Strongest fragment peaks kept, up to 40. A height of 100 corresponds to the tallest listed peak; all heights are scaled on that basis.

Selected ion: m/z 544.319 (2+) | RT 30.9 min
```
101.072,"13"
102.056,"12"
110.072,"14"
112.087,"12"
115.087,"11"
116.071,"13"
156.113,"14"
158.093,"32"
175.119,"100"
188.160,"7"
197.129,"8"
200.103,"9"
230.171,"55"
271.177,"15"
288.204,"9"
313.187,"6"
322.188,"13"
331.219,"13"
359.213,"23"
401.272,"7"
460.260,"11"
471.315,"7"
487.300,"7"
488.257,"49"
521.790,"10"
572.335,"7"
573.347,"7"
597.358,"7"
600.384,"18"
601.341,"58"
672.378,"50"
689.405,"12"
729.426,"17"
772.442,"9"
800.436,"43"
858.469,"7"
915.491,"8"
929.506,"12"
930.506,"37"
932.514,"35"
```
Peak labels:
Imm-Q: 101.072
Imm-E: 102.056
Imm-R-NH3: 112.087
y1-NH3: 158.093
y1: 175.119
internal AQ: 200.103
intact tag: 230.171
y2-NH3: 271.177
y2: 288.204
internal LAQ: 313.187
a1: 331.219
b1: 359.213
a2: 460.260
y4: 487.300
b2: 488.257
a3: 573.347
y5: 600.384
b3: 601.341
b4: 672.378
y6: 729.426
a5: 772.442
b5: 800.436
Proposed sequence: (tmt)-EELAQIR (very likely, 85%); alternatively (tmt)-EELAQLR (long shot, 15%)
The I/L forms fit the peaks equally well.
PTMs: a TMT 6/10/11-plex tag on the N-terminus
Monoisotopic mass: 1086.6236 Da
Share of listed intensity explained: 71%
Backbone bonds with an ion: 6 of 6
Measured neutral mass: 1086.623 Da

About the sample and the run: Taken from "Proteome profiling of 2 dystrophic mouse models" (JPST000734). The sample was sourced from Mus musculus. Sample details: strain: C57BL/6 background; material: tibialis anterior muscle; health: mixed: healthy and Duchenne muscular dystrophy models; multiplexed genotypes: wild type, mdx, mdx52 (3 mice each); fraction: IEF fraction 42. The proteins underwent trypsin digestion. Which instrument and fragmentation? Q Exactive and HCD.